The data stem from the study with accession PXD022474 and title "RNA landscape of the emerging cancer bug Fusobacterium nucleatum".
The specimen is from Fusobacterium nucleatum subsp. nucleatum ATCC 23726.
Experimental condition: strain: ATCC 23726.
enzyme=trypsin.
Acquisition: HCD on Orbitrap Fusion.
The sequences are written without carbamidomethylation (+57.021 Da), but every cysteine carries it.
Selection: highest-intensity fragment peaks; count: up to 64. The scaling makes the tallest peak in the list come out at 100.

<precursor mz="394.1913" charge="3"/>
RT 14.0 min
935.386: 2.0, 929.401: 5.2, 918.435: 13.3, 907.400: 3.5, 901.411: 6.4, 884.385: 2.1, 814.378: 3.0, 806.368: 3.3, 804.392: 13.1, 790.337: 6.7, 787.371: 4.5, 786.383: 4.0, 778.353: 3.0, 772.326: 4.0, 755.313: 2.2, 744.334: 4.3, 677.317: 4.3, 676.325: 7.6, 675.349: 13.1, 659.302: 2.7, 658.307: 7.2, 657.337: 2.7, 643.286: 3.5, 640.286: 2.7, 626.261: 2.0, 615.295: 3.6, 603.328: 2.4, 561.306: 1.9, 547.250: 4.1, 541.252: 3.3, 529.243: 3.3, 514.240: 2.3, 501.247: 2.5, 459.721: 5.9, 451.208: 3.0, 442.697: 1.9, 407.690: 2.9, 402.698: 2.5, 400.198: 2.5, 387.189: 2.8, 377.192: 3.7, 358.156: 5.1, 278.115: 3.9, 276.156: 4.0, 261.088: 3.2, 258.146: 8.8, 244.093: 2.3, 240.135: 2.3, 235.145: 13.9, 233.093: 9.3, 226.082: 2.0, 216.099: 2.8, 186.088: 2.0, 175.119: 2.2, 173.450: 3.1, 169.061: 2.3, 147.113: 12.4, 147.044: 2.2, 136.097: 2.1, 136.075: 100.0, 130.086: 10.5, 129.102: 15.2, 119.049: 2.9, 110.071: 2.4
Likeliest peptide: VYNENREEK
How sure: high
Mods: none | Elemental formula: C49H77N15O19 | Theoretical neutral mass: 1179.5520 Da | Error: +0.0 ppm | Intensity explained: 68% | From protein: 2-hydroxyglutaryl-CoA dehydratase D-component (hgdB, D5RC19) | Residues: 169-177 | Taxon: Fusobacterium nucleatum | Neutral mass: 1179.552 Da | Residues whose order the peaks leave open: R6-E7
Annotation:
ion	m/z
y1-H2O	129.102
y1-NH3	130.086
Imm-Y	136.075
y1	147.113
internal NE-CO	216.099
internal NE-H2O	226.082
a2	235.145
internal NE	244.093
y2-H2O	258.146
y2	276.156
internal YN	278.115
b3	377.192
y3-H2O	387.189
internal ENR	400.198
y6^2	402.698
y7-NH3^2	451.208
y7^2	459.721
internal NENR	514.240
internal ENRE	529.243
y8^2	541.252
y4	561.306
y5-H2O	657.337
y5	675.349
y6-H2O	786.383
y6-NH3	787.371
y6	804.392
y7-NH3	901.411
y7	918.435